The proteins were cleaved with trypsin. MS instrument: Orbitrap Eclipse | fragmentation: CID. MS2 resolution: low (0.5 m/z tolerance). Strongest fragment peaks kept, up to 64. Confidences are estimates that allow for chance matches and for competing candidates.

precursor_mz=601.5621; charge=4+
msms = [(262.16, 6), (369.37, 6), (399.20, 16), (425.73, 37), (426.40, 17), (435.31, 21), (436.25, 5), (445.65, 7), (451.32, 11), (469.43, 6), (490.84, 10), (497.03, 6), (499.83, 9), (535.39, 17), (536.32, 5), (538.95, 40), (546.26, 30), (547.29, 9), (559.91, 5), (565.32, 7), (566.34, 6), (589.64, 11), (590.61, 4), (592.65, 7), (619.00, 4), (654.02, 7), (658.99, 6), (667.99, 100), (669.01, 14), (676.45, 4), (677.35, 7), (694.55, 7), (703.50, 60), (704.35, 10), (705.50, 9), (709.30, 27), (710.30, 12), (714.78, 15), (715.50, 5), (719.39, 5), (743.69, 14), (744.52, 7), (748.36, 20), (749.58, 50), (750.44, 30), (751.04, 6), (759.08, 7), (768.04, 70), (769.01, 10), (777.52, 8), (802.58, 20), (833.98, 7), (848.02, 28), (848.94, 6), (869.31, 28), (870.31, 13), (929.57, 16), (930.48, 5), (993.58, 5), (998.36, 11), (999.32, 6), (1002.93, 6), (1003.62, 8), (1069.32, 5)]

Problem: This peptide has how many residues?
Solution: Length: 14 residues.

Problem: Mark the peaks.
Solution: y2 = 262.16, b1²⁺ = 369.37, y3 = 399.20, b2²⁺ = 425.73, y6²⁺ = 435.31, y7-H2O²⁺ = 490.84, y7²⁺ = 499.83, y8²⁺ = 535.39, b4²⁺ = 538.95, y4 = 546.26, y4 isotope = 547.29, b6²⁺ = 667.99, b7²⁺ = 703.50, y5 = 709.30, y5 isotope = 710.30, b12³⁺ = 714.78, b13³⁺ = 743.69, b8²⁺ = 768.04, y12²⁺ = 777.52, y13²⁺ = 833.98, b9²⁺ = 848.02, y6 = 869.31, y6 isotope = 870.31, b10²⁺ or b3-H2O = 929.57, y7 = 998.36, y7 isotope = 999.32, b11²⁺ = 1002.93, y8 = 1069.32

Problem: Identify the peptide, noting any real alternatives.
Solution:
1) (+304.21)-K(+304.21)LPEEEAEC(+57.02)YFHSR | secure, 99%

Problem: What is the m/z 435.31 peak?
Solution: The ion at m/z 435.31 is y6²⁺, corresponding to the last 6 residues (CYFHSR), charge 2+.